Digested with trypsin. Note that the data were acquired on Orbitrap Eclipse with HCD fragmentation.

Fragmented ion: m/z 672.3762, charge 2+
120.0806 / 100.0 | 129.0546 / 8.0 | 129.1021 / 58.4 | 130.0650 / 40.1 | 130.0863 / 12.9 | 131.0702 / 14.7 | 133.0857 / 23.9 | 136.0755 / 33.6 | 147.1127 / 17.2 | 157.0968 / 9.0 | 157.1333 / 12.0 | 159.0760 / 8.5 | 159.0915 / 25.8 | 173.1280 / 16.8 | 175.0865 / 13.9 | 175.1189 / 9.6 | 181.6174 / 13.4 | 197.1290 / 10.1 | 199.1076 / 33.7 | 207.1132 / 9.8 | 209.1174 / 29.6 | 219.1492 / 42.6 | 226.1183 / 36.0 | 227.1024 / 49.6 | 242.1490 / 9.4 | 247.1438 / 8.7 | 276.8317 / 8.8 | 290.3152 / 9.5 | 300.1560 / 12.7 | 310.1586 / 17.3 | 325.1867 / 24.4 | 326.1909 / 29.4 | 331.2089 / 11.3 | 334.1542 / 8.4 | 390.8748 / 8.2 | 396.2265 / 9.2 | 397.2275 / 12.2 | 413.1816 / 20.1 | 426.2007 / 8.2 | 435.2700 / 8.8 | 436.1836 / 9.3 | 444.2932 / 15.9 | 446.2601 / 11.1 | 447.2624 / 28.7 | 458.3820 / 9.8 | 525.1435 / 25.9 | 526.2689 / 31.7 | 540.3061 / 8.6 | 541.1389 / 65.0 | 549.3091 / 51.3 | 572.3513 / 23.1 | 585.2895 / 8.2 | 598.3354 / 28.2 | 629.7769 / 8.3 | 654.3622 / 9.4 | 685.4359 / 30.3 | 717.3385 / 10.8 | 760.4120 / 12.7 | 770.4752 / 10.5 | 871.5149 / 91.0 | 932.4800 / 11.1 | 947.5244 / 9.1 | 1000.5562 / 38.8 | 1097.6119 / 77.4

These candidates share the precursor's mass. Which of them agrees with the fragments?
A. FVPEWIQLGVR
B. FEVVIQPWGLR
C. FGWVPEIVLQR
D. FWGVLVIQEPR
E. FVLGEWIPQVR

FVPEWIQLGVR (A). Matched b and y ions stand at 10 for A, 1 for B, 1 for C, 2 for D and 4 for E.

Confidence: 0.99
Peak labels: y1 = 175.1189; y3 = 331.2089; y4 = 444.2932; y5 = 572.3513; y6 = 685.4359; y7 = 871.5149; y8 = 1000.5562; y9 = 1097.6119; y9²⁺ = 549.3091; b2 = 247.1438; y9-H2O²⁺ = 540.3061; a2 = 219.1492; PEW internal = 413.1816; PEWI internal = 526.2689; imm(F) = 120.0806; imm(W) = 159.0915